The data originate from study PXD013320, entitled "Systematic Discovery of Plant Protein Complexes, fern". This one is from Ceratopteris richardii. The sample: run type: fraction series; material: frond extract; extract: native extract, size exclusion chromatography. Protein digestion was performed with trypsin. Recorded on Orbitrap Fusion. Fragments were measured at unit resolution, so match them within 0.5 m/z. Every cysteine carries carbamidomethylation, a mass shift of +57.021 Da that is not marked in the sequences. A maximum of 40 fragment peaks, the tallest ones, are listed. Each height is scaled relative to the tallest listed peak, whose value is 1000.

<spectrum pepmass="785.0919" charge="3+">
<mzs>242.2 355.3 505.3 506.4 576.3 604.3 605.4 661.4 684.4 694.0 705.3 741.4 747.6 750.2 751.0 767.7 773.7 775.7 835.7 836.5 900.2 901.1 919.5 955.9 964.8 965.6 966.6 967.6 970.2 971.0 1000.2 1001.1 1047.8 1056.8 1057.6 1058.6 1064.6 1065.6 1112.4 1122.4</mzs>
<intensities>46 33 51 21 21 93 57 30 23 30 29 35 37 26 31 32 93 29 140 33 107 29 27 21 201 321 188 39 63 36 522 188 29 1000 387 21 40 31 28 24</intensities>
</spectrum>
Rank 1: LQIAEEGLLDSVSHSIASLVGSK (90%)
Mods: none; Molecular formula: C102H173N27O36; Theoretical neutral mass: 2352.2537 Da; Precursor error: +0.1 ppm; Bonds covered: 8 of 22; Source protein: Lipoxygenase (KP509_07G087700, A0A8T2UK21); Protein positions: 11-33; Neutral mass: 2352.254 Da
Peak labels: {"b2": 242.2, "b3": 355.3, "b11-H2O++": 576.3, "y7": 661.4, "b6": 684.4, "y14++": 694.0, "b7": 741.4, "y17++": 835.7, "y18++": 900.2, "y19++": 964.8, "y20++": 1000.2, "y21++": 1056.8, "b10-H2O": 1064.6}